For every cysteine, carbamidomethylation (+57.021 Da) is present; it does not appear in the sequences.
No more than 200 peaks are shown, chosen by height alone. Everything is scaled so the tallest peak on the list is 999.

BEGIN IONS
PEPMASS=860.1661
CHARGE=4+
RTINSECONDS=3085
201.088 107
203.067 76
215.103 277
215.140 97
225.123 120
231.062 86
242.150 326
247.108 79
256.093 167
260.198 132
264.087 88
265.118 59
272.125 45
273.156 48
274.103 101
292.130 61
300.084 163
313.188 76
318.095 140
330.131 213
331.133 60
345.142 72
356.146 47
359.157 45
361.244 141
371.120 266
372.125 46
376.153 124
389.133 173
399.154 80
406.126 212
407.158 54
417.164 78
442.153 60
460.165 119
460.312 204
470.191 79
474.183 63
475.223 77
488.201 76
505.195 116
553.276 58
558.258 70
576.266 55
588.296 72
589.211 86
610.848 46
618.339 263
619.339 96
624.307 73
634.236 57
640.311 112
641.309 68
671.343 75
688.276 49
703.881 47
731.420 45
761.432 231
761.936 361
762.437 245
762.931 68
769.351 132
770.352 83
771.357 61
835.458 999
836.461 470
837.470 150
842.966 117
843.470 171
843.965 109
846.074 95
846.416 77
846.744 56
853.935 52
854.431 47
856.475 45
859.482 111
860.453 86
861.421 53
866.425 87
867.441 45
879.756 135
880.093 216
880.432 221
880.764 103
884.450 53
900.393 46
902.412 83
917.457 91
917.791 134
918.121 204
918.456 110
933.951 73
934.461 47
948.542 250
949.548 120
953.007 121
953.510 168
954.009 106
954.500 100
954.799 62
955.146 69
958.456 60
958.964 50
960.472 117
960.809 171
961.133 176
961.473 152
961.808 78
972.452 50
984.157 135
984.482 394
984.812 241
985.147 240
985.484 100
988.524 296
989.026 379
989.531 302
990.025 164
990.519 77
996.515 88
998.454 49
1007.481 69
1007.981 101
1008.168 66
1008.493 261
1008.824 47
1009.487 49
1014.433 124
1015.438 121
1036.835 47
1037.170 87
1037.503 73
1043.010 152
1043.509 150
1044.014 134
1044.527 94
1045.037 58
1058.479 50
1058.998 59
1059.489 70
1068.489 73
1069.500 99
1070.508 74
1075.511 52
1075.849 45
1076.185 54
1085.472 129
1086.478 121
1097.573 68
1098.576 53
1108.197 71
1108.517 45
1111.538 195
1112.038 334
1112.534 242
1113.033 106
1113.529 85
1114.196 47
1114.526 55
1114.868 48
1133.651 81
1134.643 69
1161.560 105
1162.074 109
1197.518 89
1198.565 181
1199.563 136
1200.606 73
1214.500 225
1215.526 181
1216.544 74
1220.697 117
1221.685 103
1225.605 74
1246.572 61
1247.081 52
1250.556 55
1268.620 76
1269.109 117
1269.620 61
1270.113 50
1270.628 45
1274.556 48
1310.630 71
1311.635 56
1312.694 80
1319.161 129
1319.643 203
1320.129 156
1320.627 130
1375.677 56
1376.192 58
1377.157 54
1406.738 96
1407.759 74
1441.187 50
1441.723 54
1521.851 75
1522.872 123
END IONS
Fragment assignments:
| m/z | ion |
|---|---|
| 215.103 | b2 |
| 256.093 | internal-DSA-H2O |
| 260.198 | y2 |
| 272.125 | internal-AAE |
| 273.156 | internal-SGK |
| 274.103 | internal-DSA |
| 300.084 | internal-DDS-H2O |
| 318.095 | internal-DDS |
| 330.131 | b3 |
| 331.133 | b3 isotope |
| 345.142 | internal-DSAA |
| 359.157 | internal-SAAE |
| 361.244 | y3 |
| 376.153 | internal-PYD |
| 389.133 | internal-DDSA |
| 399.154 | b4-H2O |
| 417.164 | b4 |
| 460.312 | y4 |
| 470.191 | b5-H2O |
| 475.223 | internal-PYDV |
| 488.201 | b5 |
| 576.266 | internal-PYDVT |
| 610.848 | y11 2+ |
| 688.276 | b7 |
| 703.881 | y13 2+ |
| 835.458 | y7 |
| 836.461 | y7 isotope |
| 837.470 | y7 2nd isotope |
| 846.074 | y23 3+ |
| 846.416 | y23 3+ isotope |
| 846.744 | y23 3+ 2nd isotope |
| 853.935 | y16 2+ |
| 854.431 | y16 2+ isotope |
| 879.756 | y24 3+ |
| 880.093 | y24 3+ isotope |
| 880.432 | y24 3+ 2nd isotope |
| 880.764 | y24 3+ 3rd isotope |
| 902.412 | b9 |
| 917.457 | y25 3+ |
| 917.791 | y25 3+ isotope |
| 918.121 | y25 3+ 2nd isotope |
| 918.456 | y25 3+ 3rd isotope |
| 933.951 | y17 2+ |
| 934.461 | y17 2+ isotope |
| 948.542 | y8 |
| 949.548 | y8 isotope |
| 960.472 | y26 3+ |
| 960.809 | y26 3+ isotope |
| 984.157 | y27 3+ |
| 1007.481 | y18 2+ |
| 1007.981 | y18 2+ isotope |
| 1036.835 | y29 3+ |
| 1037.170 | y29 3+ isotope |
| 1037.503 | y29 3+ 2nd isotope |
| 1043.010 | y19 2+ |
| 1043.509 | y19 2+ isotope |
| 1044.014 | y19 2+ 2nd isotope |
| 1111.538 | y20 2+ |
| 1112.038 | y20 2+ isotope |
| 1112.534 | y20 2+ 2nd isotope |
| 1113.033 | y20 2+ 3rd isotope |
| 1133.651 | y10 |
| 1198.565 | b12-H2O |
| 1199.563 | b12-H2O isotope |
| 1220.697 | y11 |
| 1268.620 | y23 2+ |
| 1310.630 | y24-NH3 2+ |
| 1319.161 | y24 2+ |
| 1375.677 | y25 2+ |
| 1406.738 | y13 |
Peptide candidates:
#1 VDDSAAEITSQVHAFCGNEGESGKIPYDVTLK (confidence 99%)
Modifications: only the fixed ones; Molecular formula: C147H229N39O54S; Mass error: +7.6 ppm; Intensity explained: 41%; Source protein: Inter-alpha-trypsin inhibitor heavy chain H4-like isoform X1 (LOC113522488, A0A6J3CFW0); Position in protein: 630-661; Precursor neutral mass: 3436.635 Da

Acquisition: Sample organism: Galleria mellonella. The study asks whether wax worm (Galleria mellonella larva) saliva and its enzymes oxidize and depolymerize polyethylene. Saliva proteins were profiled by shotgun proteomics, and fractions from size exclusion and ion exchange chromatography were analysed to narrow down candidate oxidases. Sample conditions: material: saliva; time: larva; medium: beeswax. The proteins were cleaved with trypsin. Which instrument? Q Exactive HF.